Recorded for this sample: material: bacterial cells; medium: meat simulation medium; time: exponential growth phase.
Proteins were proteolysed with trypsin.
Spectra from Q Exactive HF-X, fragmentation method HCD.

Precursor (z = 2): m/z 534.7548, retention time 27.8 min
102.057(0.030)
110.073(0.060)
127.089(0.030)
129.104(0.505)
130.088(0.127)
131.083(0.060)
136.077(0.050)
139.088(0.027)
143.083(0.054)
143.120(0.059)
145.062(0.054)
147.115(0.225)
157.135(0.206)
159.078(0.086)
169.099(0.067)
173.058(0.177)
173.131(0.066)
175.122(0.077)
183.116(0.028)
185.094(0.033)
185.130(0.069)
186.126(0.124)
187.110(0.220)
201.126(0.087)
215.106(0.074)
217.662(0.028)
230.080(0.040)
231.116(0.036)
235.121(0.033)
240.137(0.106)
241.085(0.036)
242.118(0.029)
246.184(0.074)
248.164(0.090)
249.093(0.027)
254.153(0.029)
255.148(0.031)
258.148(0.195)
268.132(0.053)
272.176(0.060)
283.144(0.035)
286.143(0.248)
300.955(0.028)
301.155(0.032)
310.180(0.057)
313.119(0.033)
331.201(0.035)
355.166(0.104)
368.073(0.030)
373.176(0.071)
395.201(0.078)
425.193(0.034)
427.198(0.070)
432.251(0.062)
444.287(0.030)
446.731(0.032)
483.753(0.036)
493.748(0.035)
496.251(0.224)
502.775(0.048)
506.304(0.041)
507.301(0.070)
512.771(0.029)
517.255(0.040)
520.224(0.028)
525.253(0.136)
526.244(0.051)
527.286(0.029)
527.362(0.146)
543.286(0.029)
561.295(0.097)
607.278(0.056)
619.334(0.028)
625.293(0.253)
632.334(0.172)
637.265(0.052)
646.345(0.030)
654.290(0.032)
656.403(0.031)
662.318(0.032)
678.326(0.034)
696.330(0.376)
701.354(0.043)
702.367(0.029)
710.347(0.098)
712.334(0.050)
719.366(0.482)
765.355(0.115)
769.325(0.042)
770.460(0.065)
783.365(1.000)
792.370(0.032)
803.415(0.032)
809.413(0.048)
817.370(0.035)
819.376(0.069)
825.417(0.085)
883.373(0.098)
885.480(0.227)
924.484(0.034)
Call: DGLSAETM[+15.9949]TK 99%
Modified residues: oxidation on M8 | Theoretical neutral mass: 1067.4805 Da | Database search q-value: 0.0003 | Measured neutral mass: 1067.495 Da | Residues the ladder does not order: D1-G2
What each peak is: 147.115 = y1, 248.164 = y2, 395.201 = y3, 496.251 = y4, 625.293 = y5, 696.330 = y6, 783.365 = y7, 173.058 = b2, 286.143 = b3, 373.176 = b4, 129.104 = y1-H2O, 130.088 = y1-NH3, 331.201 = y3-CH4SO, 432.251 = y4-CH4SO, 561.295 = y5-CH4SO, 607.278 = y5-H2O, 632.334 = y6-CH4SO, 678.326 = y6-H2O, 719.366 = y7-CH4SO, 765.355 = y7-H2O, 268.132 = b3-H2O, 355.166 = b4-H2O, 145.062 = a2, 258.148 = a3, 526.244 = p-NH3^2+, 102.057 = E immonium